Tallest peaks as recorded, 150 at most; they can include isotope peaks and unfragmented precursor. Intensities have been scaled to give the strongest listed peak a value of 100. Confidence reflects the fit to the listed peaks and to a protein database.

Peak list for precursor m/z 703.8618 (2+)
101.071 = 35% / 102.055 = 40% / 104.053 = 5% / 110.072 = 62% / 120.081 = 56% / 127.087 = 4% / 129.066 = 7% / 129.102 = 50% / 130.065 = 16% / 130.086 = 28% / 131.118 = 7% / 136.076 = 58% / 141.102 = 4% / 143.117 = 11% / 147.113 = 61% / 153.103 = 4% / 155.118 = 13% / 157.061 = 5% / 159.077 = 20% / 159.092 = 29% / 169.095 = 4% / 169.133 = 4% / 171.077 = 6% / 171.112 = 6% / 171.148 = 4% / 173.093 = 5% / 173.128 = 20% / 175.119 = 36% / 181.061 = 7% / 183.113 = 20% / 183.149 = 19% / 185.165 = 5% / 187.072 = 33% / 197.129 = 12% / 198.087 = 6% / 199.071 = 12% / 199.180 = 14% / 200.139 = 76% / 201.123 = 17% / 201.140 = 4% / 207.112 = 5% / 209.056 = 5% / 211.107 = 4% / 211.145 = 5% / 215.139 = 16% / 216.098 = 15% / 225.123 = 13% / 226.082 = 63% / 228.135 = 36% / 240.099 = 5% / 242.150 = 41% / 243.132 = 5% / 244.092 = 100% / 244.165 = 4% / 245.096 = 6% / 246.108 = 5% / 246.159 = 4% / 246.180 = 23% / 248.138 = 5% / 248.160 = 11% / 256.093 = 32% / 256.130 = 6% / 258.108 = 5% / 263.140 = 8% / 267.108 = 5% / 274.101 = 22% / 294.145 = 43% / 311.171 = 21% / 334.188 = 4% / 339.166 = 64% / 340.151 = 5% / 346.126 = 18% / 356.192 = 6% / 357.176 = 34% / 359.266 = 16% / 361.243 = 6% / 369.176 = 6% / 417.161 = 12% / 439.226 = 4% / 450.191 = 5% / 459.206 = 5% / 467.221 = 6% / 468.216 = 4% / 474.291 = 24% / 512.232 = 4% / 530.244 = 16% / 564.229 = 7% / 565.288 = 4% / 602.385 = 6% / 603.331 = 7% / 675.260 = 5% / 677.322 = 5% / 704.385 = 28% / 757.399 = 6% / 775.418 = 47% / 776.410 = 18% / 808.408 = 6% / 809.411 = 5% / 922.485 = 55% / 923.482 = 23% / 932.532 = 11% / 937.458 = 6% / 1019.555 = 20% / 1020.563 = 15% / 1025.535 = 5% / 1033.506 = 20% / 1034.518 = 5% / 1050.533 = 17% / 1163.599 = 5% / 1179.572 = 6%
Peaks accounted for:
y1: 147.113
y2: 246.180
y3: 359.266
y4: 474.291
y5: 603.331
y7: 775.418
y8: 922.485
b2: 244.092
b3: 357.176
y1-H2O: 129.102
y1-NH3: 130.086
b2-H2O: 226.082
b3-H2O: 339.166
b3-NH3: 340.151
b4-H2O: 467.221
a1: 102.055
a2: 216.098
int(TED): 346.126
int(NLQ): 356.192
int(ATED): 417.161
int(TEDL): 459.206
immonium Q: 101.071
immonium F: 120.081
b2 M+1: 245.096
y8 M+1: 923.482
Likeliest peptide: ENLQFATEDLVK - confident
Modified residues: none | Precursor mass error: +0.1 ppm | Cleavages seen: 9 of 11 | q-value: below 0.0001 | Observed mass: 1405.709 Da

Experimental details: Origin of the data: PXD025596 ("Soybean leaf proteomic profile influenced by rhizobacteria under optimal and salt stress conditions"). The sample comes from Glycine max. Soybean seeds were inoculated with the rhizobacteria Rhizobium sp. SL42, Hydrogenophaga sp. SL48, or both, with or without Bradyrhizobium japonicum, and grown under optimal or 150 mM NaCl conditions. Leaf proteomes were compared between inoculated and control plants to study growth promotion and salt stress responses. Conditions of this sample: material: leaf; setting: growth chamber, vermiculite; time: 28 days after planting. Enzyme: trypsin. For these measurements the instrument was Q Exactive HF.